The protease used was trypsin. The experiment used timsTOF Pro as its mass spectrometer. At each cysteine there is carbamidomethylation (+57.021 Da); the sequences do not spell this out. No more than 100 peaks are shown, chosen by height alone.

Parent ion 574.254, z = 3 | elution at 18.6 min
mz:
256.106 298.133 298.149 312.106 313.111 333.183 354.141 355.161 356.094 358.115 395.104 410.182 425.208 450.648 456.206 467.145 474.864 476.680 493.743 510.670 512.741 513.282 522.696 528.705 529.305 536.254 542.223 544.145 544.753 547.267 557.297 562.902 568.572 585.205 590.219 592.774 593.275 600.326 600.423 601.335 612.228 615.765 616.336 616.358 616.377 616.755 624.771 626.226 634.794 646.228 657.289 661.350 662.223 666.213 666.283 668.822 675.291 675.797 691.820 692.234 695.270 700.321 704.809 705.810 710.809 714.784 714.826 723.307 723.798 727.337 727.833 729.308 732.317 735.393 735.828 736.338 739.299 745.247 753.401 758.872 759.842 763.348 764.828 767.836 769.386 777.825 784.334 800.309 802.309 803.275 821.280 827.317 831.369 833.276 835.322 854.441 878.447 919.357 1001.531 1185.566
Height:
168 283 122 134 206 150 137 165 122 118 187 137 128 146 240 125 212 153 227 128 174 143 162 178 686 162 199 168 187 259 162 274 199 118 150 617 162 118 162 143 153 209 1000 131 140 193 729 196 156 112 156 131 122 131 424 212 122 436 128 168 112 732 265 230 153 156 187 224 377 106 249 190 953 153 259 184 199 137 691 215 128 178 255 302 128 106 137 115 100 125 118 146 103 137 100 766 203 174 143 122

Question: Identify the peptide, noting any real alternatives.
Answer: WANTCSM[Oxidation]THSPVSAR (99%)

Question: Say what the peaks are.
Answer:
| m/z | ion |
|---|---|
| 616.336 | y6 |
| 732.317 | y13(2+) |
| 854.441 | y8 |
| 700.321 | y13-CH4SO(2+) |
| 624.771 | y11(2+) |
| 753.401 | y7 |
| 529.305 | y5 |
| 592.774 | y11-CH4SO(2+) |
| 666.283 | y12-H2O(2+) |
| 723.798 | y13-NH3(2+) |
| 767.836 | y14(2+) |
| 723.307 | y13-H2O(2+) |
| 615.765 | y11-H2O(2+) |
| 568.572 | prec-NH3(3+) |
| 395.104 | int(CSM[Oxidation]) |
| 544.753 | y10(2+) |
| 593.275 | y11-CH4SO(2+) 13C |
| 735.393 | y7-H2O |
| 333.183 | y3 |
| 675.291 | y12(2+) |

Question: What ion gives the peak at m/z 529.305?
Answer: That's y5 at m/z 529.305, in other words the last 5 residues (PVSAR), charge 1+.